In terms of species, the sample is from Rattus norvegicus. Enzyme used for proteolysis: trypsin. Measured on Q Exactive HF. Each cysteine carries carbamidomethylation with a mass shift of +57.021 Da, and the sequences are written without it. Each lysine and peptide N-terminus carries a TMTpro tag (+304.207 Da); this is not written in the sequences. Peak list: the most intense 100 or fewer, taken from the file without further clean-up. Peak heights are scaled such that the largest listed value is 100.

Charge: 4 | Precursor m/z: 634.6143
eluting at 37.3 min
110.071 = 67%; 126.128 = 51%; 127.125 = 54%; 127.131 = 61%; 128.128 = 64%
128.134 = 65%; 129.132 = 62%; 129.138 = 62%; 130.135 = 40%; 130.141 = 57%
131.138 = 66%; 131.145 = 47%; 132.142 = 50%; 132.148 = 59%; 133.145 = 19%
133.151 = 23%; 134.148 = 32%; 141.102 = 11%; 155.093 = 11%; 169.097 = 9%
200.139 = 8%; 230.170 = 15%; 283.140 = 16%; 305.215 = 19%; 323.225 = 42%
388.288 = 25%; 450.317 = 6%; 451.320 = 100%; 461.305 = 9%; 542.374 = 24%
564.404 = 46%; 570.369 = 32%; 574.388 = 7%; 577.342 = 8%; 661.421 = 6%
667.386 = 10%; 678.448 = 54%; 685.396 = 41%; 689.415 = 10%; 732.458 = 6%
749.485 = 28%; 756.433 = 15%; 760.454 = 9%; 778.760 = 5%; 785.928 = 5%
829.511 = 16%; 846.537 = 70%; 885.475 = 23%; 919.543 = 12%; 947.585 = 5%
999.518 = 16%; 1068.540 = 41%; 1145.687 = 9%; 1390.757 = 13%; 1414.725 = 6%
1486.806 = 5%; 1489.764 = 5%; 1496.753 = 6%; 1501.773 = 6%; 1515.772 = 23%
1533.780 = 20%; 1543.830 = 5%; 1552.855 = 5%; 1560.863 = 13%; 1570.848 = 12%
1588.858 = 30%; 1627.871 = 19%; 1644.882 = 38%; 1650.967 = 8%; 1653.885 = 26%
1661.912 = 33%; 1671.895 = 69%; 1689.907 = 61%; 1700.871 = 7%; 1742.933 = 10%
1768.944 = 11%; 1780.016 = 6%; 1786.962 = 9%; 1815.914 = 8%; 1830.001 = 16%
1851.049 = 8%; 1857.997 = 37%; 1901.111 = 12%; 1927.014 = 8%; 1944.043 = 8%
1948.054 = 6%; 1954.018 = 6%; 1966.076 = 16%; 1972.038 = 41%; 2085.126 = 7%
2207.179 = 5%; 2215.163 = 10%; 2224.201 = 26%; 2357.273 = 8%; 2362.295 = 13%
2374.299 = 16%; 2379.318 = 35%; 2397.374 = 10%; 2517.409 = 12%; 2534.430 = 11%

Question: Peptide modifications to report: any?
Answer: None.

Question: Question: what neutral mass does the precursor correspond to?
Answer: The neutral mass is 2534.428 Da, from (m/z − 1.00728) × 4.

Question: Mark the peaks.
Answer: Imm-H at 110.071; reporter ion at 126.128; reporter ion at 127.125; reporter ion at 127.131; reporter ion at 128.128; reporter ion at 128.134; reporter ion at 129.132; reporter ion at 129.138; reporter ion at 130.135; reporter ion at 130.141; reporter ion at 131.138; reporter ion at 131.145; reporter ion at 132.142; reporter ion at 132.148; reporter ion at 133.145; reporter ion at 133.151; reporter ion at 134.148; int(PA-CO) at 141.102; int(PA) at 169.097; int(PAN) at 283.140; whole tag at 305.215; y1 at 451.320; y2 at 564.404; y3-NH3 at 661.421; y3 at 678.448; y4-NH3 at 732.458; y4 at 749.485; b9-H2O 2+ at 785.928; y5-NH3 at 829.511; y5 at 846.537; b11-NH3 2+ at 885.475; y6 at 947.585; y8 at 1145.687; b7 at 1390.757; a9 at 1560.863; b9-H2O at 1570.848; b9 at 1588.858; a10 at 1661.912; b10-H2O at 1671.895; b10 at 1689.907; b11-H2O at 1768.944; b11 at 1786.962; a12 at 1830.001; b12 at 1857.997; a13 at 1944.043; b13-H2O at 1954.018; b13 at 1972.038; b14 at 2085.126

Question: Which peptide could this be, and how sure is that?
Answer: HKDAENSPTTPANLK
P(correct): 0.99
Close rivals: none close

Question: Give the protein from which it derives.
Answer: Isoform 3 of Breast carcinoma-amplified sequence 1 homolog (Bcas1, Q3ZB98-3), residues 353 to 367 (not unique: other genes encoding it, 2).

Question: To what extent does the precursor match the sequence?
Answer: From the calculated m/z, 634.6141, an error of +0.3 ppm follows.